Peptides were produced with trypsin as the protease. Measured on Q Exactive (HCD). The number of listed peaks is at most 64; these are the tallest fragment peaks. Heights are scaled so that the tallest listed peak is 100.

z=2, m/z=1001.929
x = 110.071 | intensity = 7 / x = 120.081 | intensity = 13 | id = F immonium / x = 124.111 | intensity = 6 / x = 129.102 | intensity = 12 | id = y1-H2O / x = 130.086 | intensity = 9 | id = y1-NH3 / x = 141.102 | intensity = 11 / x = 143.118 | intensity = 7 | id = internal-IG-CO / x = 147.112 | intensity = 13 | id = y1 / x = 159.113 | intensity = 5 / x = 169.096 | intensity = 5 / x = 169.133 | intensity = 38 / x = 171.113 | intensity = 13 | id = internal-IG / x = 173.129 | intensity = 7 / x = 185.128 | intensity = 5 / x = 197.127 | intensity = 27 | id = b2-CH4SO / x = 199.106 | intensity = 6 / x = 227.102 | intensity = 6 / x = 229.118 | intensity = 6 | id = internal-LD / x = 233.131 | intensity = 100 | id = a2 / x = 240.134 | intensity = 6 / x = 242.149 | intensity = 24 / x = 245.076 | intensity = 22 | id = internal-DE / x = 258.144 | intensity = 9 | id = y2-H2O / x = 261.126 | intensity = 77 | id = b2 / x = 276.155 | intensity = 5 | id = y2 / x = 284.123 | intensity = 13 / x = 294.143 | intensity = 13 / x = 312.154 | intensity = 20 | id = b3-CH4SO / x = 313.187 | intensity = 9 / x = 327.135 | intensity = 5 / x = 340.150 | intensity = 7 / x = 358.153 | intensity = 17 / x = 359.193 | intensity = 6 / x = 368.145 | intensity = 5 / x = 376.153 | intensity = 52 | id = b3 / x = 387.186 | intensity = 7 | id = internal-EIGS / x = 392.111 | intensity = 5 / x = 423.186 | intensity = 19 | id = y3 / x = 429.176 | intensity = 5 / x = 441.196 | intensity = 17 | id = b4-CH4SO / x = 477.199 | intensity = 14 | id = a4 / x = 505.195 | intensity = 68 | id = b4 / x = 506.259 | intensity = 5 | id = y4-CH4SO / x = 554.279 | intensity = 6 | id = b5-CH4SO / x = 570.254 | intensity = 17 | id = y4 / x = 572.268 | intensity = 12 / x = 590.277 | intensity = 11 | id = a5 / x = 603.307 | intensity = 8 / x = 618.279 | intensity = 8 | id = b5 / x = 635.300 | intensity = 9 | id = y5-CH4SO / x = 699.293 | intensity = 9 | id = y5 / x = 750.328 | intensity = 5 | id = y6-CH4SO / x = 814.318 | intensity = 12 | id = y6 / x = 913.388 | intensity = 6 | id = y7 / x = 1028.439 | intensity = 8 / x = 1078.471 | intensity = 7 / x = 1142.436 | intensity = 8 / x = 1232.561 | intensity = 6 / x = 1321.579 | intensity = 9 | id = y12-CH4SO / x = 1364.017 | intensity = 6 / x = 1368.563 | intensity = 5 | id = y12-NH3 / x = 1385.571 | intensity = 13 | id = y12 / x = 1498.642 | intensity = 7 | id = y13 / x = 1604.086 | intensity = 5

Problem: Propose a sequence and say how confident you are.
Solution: M[+15.9949]LDEIGSVDNVDEFM[+15.9949]EK
Confidence: confident

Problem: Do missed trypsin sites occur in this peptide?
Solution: There are none.